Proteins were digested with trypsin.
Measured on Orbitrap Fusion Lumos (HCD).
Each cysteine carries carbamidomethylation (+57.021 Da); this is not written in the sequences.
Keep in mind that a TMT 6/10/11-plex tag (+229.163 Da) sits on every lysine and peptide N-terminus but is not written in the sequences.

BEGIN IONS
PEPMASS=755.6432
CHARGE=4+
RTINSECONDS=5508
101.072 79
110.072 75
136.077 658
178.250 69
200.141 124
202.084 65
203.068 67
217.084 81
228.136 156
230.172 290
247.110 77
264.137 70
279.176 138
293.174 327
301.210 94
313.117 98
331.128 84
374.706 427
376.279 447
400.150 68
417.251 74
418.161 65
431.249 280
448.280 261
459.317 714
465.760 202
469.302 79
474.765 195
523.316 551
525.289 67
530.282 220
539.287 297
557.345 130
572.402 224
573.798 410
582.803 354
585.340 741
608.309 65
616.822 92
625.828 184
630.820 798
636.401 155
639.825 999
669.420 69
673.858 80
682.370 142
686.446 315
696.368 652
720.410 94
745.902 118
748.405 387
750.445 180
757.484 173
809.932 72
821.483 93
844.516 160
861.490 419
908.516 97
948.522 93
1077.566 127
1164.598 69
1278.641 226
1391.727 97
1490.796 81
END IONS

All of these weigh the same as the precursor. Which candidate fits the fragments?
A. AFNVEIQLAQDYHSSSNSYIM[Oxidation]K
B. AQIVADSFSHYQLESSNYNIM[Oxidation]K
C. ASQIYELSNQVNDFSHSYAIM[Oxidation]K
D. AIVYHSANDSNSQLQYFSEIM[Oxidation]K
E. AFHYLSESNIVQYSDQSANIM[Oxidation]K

Answer E: AFHYLSESNIVQYSDQSANIM[Oxidation]K.

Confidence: firm
Matched peaks: 639.825 b9++, 630.820 b9-H2O++, 585.340 b3, 459.317 y2-CH4SO, 136.077 immonium Y, 696.368 b10++, 523.316 y2, 376.279 y1, 374.706 b4++, 861.490 b5, 573.798 b8-H2O++, 748.405 b4, 582.803 b8++, 293.174 b3++, 686.446 y4-CH4SO, 539.287 b7++, 230.172 tag ion, 431.249 b5++, 448.280 b2, 1278.641 b9, 572.402 y3-CH4SO, 530.282 b7-H2O++, 465.760 b6-H2O++, 474.765 b6++, 750.445 y4, 757.484 y5-CH4SO, 844.516 y6-CH4SO, 228.136 internal-NI, 636.401 y3, 557.345 a3, 1077.566 b7, 200.141 internal-NI-CO, 745.902 b11++, 313.117 internal-ESN-H2O, 908.516 y6, 1391.727 b10, 720.410 a4, 301.210 b1, 948.522 b6, 821.483 y5, 331.128 internal-ESN, 1490.796 b11, 217.084 internal-SE, 101.072 immonium Q, 110.072 immonium H, 809.932 b12++, 1164.598 b8, 203.068 internal-SD, 202.084 internal-SN, 418.161 internal-SESN